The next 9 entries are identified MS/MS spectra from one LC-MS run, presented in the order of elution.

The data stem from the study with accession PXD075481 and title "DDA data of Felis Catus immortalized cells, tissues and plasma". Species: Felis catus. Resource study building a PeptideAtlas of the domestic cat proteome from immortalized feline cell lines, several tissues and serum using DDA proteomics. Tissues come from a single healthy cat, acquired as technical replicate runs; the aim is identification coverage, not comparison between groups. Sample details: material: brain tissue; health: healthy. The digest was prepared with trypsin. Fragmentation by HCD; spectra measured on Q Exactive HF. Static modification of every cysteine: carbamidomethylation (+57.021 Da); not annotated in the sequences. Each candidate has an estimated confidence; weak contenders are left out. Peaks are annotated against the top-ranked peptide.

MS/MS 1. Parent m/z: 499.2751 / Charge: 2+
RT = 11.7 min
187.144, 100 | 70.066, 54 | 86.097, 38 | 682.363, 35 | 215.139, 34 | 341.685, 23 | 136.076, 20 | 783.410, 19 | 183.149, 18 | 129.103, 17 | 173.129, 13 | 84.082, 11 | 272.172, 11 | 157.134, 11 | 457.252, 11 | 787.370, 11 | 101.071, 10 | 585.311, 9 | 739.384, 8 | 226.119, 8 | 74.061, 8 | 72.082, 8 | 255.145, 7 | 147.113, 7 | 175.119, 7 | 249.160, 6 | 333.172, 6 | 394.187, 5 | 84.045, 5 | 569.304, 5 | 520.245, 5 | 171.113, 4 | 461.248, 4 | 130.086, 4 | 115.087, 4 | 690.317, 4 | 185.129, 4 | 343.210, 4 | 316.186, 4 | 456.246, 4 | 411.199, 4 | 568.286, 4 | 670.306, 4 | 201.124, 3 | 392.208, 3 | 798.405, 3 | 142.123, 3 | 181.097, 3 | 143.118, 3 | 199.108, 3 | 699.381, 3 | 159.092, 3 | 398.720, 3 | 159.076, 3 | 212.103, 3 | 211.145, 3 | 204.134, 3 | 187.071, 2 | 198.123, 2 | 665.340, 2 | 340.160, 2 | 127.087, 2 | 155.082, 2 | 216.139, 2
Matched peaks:
187.144	a(2)
70.066	imm(P)
86.097	imm(L/I)
682.363	y(6)
215.139	b(2)
341.685	y(6)^2
783.410	y(7)
272.172	y(2)
457.252	y(4)
101.071	imm(Q)
585.311	y(5)
226.119	PQ internal
74.061	a(1)
255.145	y(2)-NH3
175.119	y(1)
333.172	y(6)-NH3^2
84.045	imm(Q-NH3)
171.113	TP-CO internal
343.210	y(3)
316.186	b(3)
411.199	PQNA internal
568.286	y(5)-NH3
392.208	y(7)^2
181.097	TP-H2O internal
199.108	TP internal
198.123	PQ-CO internal
665.340	y(6)-NH3
340.160	PQN internal
Possible identities:
1. TITPQNAPR - 99%
Modified residues: none
Formula: C42H72N14O14
Bonds covered: 7 of 8

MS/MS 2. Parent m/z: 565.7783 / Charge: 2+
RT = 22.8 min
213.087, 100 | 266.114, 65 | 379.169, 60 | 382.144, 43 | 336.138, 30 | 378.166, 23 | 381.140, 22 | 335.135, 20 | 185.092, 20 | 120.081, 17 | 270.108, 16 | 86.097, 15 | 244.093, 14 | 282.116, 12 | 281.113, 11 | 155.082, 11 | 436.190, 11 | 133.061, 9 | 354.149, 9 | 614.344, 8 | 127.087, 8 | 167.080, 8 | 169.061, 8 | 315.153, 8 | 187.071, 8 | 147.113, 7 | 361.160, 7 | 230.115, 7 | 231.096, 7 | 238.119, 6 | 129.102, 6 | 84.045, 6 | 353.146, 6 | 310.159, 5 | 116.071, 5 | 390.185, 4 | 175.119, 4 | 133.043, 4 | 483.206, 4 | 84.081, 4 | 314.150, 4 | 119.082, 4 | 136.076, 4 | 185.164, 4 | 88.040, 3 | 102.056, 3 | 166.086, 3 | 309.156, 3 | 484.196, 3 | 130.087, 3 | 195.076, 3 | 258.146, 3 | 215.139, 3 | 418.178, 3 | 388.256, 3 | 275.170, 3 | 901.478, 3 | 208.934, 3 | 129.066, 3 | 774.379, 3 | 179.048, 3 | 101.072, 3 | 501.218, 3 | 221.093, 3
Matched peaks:
86.097	imm(L/I)
244.093	b(2)
614.344	y(5)
147.113	y(1)
129.102	y(1)-H2O
84.045	imm(E-H2O)
133.043	imm(C(cam))
84.081	imm(K-NH3)
88.040	a(1)
102.056	imm(E)
130.087	y(1)-NH3
258.146	y(2)-NH3
388.256	y(3)
275.170	y(2)
774.379	y(6)
101.072	imm(Q)
Possible identities:
1. DQICPEIQK - 90%
Modified residues: only the fixed ones
Formula: C47H79N13O17S
Bonds covered: 6 of 8

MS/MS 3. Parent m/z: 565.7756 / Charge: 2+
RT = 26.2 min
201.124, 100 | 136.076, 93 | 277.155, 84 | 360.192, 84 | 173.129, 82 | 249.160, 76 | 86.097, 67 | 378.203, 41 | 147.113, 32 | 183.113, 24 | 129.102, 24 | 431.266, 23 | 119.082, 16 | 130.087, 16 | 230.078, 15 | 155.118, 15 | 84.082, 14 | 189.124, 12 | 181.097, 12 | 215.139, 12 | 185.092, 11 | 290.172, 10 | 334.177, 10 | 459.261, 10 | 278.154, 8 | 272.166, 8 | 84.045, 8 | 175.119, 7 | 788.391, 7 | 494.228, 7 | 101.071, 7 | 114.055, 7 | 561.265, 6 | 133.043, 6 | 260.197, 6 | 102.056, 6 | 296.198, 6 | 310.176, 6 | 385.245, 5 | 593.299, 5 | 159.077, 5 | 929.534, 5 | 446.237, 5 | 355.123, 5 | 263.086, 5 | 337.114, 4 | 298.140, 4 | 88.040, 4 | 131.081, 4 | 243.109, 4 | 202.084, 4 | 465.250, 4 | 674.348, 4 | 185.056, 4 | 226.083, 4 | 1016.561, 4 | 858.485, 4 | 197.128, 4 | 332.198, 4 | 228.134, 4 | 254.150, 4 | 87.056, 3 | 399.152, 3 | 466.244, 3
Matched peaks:
86.097	imm(L/I)
230.078	b(2)
84.045	imm(E-H2O)
175.119	y(1)
788.391	y(7)
561.265	y(5)
102.056	imm(E)
446.237	y(4)
88.040	a(1)
202.084	a(2)
674.348	y(6)
87.056	imm(N)
Possible identities:
1. DNINIDEAAR - 90%
Modified residues: none
Formula: C45H75N15O19
Bonds covered: 6 of 9

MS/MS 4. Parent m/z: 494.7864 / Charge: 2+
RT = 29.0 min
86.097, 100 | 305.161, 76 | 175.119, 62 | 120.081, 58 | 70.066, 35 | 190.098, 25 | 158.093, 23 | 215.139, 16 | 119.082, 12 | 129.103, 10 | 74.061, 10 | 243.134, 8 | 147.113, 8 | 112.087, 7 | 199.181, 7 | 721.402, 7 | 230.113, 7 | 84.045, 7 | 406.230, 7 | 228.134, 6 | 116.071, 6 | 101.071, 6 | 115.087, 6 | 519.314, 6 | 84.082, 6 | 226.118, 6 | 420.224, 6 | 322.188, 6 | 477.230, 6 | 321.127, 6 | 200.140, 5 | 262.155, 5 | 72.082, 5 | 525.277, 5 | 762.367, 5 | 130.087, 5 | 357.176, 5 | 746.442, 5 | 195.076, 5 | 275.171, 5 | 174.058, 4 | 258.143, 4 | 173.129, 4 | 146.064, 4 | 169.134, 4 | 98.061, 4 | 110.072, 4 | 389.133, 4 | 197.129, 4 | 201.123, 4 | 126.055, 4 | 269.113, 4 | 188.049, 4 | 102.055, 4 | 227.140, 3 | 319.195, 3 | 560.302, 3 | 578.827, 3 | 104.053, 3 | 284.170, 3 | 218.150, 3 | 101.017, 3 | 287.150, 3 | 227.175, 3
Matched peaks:
86.097	imm(L/I)
215.139	a(2)
129.103	y(1)-H2O
74.061	imm(T)
243.134	b(2)
147.113	y(1)
84.045	imm(E-H2O)
406.230	y(4)
519.314	y(5)
84.082	imm(K-NH3)
200.140	y(2)-H2O
130.087	y(1)-NH3
357.176	b(3)
746.442	y(7)
201.123	y(2)-NH3
102.055	imm(E)
319.195	y(3)
218.150	y(2)
Possible identities:
1. LENIISTAK - 99%
Modified residues: none
Formula: C43H77N11O15
Bonds covered: 7 of 8

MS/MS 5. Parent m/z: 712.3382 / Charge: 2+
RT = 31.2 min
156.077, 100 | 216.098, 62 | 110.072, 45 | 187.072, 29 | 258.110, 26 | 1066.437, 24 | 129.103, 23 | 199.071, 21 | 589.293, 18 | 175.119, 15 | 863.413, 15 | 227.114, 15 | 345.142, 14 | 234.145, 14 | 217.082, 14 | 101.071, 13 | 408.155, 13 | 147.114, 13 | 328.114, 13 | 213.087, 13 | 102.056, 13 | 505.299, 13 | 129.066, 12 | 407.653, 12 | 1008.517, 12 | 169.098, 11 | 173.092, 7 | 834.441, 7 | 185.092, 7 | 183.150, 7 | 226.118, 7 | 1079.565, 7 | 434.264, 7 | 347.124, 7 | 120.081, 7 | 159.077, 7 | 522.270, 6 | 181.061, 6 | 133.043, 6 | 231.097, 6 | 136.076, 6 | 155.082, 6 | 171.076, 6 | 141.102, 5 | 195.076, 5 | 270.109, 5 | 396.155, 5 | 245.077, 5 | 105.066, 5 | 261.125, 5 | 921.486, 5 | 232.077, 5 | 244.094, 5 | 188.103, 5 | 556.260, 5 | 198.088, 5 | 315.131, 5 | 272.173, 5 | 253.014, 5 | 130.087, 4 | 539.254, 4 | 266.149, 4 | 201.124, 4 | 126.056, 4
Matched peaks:
216.098	b(2)
129.103	y(1)-H2O
199.071	b(2)-NH3
345.142	b(3)
234.145	y(2)
147.114	y(1)
328.114	b(3)-NH3
102.056	imm(E)
505.299	y(5)
1008.517	y(10)
834.441	y(8)
1079.565	y(11)
434.264	y(4)
921.486	y(9)
188.103	a(2)
198.088	b(2)-H2O
315.131	NEA internal
130.087	y(1)-NH3
Possible identities:
1. TNEASSESIASLSK - 90%
Modified residues: none
Formula: C57H98N16O26
Bonds covered: 9 of 13

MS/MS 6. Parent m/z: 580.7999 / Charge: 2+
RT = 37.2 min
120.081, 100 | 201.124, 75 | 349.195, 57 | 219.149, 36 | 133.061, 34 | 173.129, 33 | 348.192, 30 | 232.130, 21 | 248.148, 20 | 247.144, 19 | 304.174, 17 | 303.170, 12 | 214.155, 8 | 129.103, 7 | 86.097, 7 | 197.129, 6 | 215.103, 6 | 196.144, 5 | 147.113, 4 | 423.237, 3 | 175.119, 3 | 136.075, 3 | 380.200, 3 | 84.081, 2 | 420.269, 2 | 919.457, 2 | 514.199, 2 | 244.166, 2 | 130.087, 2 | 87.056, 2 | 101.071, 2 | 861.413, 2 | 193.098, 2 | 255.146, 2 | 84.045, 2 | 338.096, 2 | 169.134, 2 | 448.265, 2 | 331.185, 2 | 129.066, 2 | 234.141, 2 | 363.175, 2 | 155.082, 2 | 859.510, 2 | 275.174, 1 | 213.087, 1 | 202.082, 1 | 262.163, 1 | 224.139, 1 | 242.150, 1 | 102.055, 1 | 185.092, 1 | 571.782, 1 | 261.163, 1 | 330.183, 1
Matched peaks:
214.155	a(2)
129.103	y(1)-H2O
86.097	imm(L/I)
147.113	y(1)
84.081	imm(K-NH3)
919.457	y(8)
130.087	y(1)-NH3
101.071	a(1)
84.045	imm(Q-NH3)
275.174	y(2)
224.139	b(2)-H2O
242.150	b(2)
Possible identities:
1. QLPDSMTIQK - 90%
Modified residues: none
Formula: C49H85N13O17S
Bonds covered: 3 of 9

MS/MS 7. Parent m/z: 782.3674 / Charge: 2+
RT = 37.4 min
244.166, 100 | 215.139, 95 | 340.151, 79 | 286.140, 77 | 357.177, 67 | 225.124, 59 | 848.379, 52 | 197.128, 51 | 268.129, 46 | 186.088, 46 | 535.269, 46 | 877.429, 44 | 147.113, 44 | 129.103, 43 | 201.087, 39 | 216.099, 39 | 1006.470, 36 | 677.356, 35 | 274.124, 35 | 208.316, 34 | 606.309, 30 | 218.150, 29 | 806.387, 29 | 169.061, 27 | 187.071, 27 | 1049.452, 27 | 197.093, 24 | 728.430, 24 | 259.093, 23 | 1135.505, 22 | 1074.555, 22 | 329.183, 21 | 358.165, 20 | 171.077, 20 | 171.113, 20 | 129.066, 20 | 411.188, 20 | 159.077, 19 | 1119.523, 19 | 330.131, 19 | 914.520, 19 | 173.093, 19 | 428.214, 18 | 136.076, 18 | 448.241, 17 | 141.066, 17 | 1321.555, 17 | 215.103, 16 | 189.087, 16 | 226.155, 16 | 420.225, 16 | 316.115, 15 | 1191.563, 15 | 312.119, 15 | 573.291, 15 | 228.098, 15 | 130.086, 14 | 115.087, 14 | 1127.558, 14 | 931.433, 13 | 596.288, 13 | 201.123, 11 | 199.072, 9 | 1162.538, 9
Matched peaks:
215.139	a(2)
340.151	b(3)-H2O
225.124	b(2)-H2O
535.269	y(5)
877.429	y(9)
147.113	y(1)
129.103	y(1)-H2O
1006.470	y(10)
677.356	y(7)
606.309	y(6)
218.150	y(2)
806.387	y(8)
1135.505	y(11)
329.183	y(3)-H2O
358.165	b(3)
411.188	b(4)-H2O
330.131	AEE internal
448.241	y(4)
1321.555	y(13)
316.115	DAE internal
312.119	AEE-H2O internal
130.086	y(1)-NH3
201.123	y(2)-NH3
Possible identities:
1. ELDAEEAEAASTEAK - 90%
Modified residues: none
Formula: C63H102N16O30
Bonds covered: 12 of 14

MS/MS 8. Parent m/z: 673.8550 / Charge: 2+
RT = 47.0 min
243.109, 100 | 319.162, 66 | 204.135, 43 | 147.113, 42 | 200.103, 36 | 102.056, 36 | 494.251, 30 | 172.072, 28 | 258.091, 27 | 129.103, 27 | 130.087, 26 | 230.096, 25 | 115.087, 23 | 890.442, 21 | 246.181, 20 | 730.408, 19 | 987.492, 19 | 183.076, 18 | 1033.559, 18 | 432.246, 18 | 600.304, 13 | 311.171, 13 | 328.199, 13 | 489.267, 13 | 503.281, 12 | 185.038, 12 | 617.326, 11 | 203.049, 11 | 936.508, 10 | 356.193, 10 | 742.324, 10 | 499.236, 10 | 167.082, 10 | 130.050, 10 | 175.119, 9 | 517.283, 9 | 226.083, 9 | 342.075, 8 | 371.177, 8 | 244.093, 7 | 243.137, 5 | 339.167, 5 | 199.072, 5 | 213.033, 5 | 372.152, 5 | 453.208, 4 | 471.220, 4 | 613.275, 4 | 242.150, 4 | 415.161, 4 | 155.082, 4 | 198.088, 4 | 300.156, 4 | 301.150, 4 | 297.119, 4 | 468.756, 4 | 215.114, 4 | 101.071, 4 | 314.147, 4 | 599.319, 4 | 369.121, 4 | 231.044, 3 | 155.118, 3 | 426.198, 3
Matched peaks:
147.113	y(1)
200.103	b(2)
102.056	imm(E)
129.103	y(1)-H2O
130.087	y(1)-NH3
183.076	b(2)-NH3
1033.559	y(9)
936.508	y(8)
517.283	y(9)^2
297.119	b(3)-NH3
468.756	y(8)^2
101.071	imm(Q)
314.147	b(3)
Possible identities:
1. AQNPPELYLSSK - 90%
Modified residues: none
Formula: C60H95N15O20
Bonds covered: 4 of 11

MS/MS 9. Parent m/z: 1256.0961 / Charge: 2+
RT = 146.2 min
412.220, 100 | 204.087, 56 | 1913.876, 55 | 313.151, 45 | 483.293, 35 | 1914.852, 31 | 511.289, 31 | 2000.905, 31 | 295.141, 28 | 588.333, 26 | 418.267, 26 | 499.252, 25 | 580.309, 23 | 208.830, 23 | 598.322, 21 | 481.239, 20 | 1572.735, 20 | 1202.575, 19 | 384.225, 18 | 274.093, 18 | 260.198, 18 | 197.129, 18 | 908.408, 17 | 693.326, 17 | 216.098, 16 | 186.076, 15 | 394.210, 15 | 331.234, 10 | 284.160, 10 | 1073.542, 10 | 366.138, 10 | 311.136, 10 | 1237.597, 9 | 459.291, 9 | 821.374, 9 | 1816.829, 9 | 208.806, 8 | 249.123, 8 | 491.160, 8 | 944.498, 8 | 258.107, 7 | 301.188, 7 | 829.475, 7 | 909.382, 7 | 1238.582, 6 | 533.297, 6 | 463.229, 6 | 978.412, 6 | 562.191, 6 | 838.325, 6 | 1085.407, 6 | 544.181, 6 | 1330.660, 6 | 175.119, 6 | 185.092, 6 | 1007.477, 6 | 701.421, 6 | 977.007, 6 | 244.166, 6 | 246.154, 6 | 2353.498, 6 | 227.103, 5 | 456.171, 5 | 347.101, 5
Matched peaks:
412.220	b(4)
1913.876	y(16)
313.151	PSQ internal
483.293	a(5)
511.289	b(5)
2000.905	y(17)
295.141	PSQ-H2O internal
588.333	y(5)
499.252	QIEQ internal
580.309	b(6)-H2O
598.322	b(6)
1572.735	y(13)
1202.575	y(10)
384.225	a(4)
260.198	y(2)
197.129	b(2)
216.098	SQ internal
394.210	b(4)-H2O
331.234	y(3)
284.160	b(3)
1073.542	y(9)
459.291	y(4)
1816.829	y(15)
944.498	y(8)
258.107	QE internal
829.475	y(7)
1330.660	y(11)
185.092	PS internal
701.421	y(6)
227.103	PE internal
456.171	PEDN internal
Possible identities:
1. VPSQVSPEDNQQEEDQIEQAIK - 99%
Modified residues: none
Formula: C104H167N29O43
Bonds covered: 17 of 21